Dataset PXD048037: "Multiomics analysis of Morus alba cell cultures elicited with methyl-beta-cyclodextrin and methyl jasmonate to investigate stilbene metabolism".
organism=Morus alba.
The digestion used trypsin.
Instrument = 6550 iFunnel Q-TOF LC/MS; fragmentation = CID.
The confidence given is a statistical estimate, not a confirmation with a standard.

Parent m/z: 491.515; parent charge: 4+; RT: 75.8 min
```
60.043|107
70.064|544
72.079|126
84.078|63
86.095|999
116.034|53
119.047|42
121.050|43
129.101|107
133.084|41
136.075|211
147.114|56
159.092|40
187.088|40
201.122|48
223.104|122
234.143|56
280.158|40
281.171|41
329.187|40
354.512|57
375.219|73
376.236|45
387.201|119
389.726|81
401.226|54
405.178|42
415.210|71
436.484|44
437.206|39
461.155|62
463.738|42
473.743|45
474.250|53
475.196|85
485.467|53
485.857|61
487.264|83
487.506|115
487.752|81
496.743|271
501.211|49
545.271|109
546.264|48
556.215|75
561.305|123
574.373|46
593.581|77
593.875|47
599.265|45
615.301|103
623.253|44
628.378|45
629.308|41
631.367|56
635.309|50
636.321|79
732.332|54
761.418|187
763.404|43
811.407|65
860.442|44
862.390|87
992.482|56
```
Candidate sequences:
1. KHSEFISYPISLWVEK	99%
Chemical formula: C94H139N21O25
Theoretical neutral mass: 1962.0251 Da
Share of listed intensity explained: 60%
Backbone bonds with an ion: 8 of 15
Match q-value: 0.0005
Protein match: Heat shock cognate protein 80 (L484_020213, W9RXY8)
Ions assigned:
```
60.043|107 imm. S
70.064|544 imm. P
72.079|126 imm. V
84.078|63 unknown
86.095|999 imm. L/I
116.034|53 unknown
119.047|42 unknown
121.050|43 unknown
129.101|107 y1-H2O
133.084|41 unknown
136.075|211 imm. Y
147.114|56 y1
159.092|40 imm. W
187.088|40 unknown
201.122|48 IS internal
223.104|122 unknown
234.143|56 unknown
280.158|40 unknown
281.171|41 unknown
329.187|40 y5-NH3 2+
354.512|57 unknown
375.219|73 y3
376.236|45 unknown
387.201|119 SLW internal
389.726|81 unknown
401.226|54 unknown
405.178|42 unknown
415.210|71 b7 2+
436.484|44 unknown
437.206|39 unknown
461.155|62 unknown
463.738|42 unknown
473.743|45 unknown
474.250|53 unknown
475.196|85 unknown
485.467|53 unknown
485.857|61 unknown
487.264|83 p-NH3 4+
487.506|115 unknown
487.752|81 unknown
496.743|271 b8 2+
501.211|49 HSEF internal
545.271|109 b9 2+
546.264|48 unknown
556.215|75 unknown
561.305|123 y4
574.373|46 unknown
593.581|77 unknown
593.875|47 unknown
599.265|45 unknown
615.301|103 unknown
623.253|44 unknown
628.378|45 unknown
629.308|41 b5
631.367|56 unknown
635.309|50 unknown
636.321|79 b11-H2O 2+
732.332|54 unknown
761.418|187 y6
763.404|43 unknown
811.407|65 b7-H2O
860.442|44 unknown
862.390|87 unknown
992.482|56 b8
```